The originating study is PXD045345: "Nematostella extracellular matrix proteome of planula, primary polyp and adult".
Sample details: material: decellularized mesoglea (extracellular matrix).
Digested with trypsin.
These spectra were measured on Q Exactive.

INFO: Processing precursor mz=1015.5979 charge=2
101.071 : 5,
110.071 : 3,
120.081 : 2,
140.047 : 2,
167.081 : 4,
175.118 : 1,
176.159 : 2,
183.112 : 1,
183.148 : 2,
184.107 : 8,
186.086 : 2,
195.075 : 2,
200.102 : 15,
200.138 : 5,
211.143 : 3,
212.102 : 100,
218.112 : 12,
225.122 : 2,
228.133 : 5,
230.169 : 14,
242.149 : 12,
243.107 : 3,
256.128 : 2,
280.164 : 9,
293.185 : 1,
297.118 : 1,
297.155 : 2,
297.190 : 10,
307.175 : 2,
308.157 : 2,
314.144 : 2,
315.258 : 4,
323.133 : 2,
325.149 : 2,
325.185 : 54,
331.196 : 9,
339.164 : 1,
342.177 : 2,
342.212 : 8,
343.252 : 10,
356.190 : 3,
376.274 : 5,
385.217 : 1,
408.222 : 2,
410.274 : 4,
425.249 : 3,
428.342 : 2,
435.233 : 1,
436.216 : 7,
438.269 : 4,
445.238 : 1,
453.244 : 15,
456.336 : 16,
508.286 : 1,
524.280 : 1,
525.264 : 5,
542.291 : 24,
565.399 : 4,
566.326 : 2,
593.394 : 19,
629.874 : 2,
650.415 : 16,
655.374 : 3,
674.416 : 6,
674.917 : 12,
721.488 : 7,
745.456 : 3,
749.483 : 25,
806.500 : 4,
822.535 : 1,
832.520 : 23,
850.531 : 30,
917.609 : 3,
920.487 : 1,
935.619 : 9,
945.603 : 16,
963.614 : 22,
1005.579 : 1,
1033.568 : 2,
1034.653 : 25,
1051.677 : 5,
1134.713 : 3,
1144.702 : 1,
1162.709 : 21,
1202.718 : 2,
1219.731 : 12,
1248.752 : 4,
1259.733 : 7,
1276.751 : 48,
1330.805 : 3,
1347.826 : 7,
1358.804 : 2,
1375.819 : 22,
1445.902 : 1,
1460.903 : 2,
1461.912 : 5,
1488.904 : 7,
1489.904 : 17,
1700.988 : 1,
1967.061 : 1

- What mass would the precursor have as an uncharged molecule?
  2029.181 Da; that is (m/z − 1.00728) times 2.

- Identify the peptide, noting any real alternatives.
  1. [+229.1629]-LLHGVTIAQGGVLPNIQA - firm

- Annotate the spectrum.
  {"212.10": "int PN", "325.19": "int LPN", "1276.75": "b11", "850.53": "b6", "1034.65": "b8", "749.48": "b5", "542.29": "y5", "832.52": "b6-H2O", "963.61": "b7", "1375.82": "b12", "1162.71": "b9", "593.39": "b3", "456.34": "b2", "650.42": "b4", "945.60": "b7-H2O", "453.24": "int PNIQ", "200.10": "y2-H2O", "230.17": "cleaved tag", "1219.73": "b10", "242.15": "int IQ", "218.11": "y2", "343.25": "b1", "935.62": "a7", "331.20": "y3", "184.11": "int PN-CO", "1347.83": "a12", "721.49": "a5", "1488.90": "b13", "1259.73": "b11-NH3", "525.26": "y5-NH3", "200.14": "int NI-CO", "101.07": "Q immonium", "228.13": "int NI", "565.40": "a3", "1248.75": "a11", "438.27": "int LPNI", "315.26": "a1", "655.37": "y6", "1134.71": "a9", "110.07": "H immonium", "243.11": "int QGG", "211.14": "int LP", "356.19": "int NIQ", "183.15": "int LP-CO", "1358.80": "b12-NH3", "1460.90": "a13", "428.34": "a2", "342.18": "int QGGV", "186.09": "int QG", "314.14": "int AQGG", "629.87": "b11-H2O²⁺", "1144.70": "b9-H2O", "445.24": "y4", "822.54": "a6"}

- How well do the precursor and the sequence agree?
  The theoretical value, m/z 1015.6016, yields a relative error of -3.7 ppm.

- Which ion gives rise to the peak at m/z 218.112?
  m/z: 218.112 | Ion: y2 | Description: the last 2 residues (QA), charge 1+

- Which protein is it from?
  Histone H4 (NEMVEDRAFT_v1g225433, A7TCZ1), residues 96 to 113; number of other genes with the same peptide: 13.

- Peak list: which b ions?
  b1, b2, b3, b4, b5, b6, b7, b8, b9, b10, b11, b12 and b13.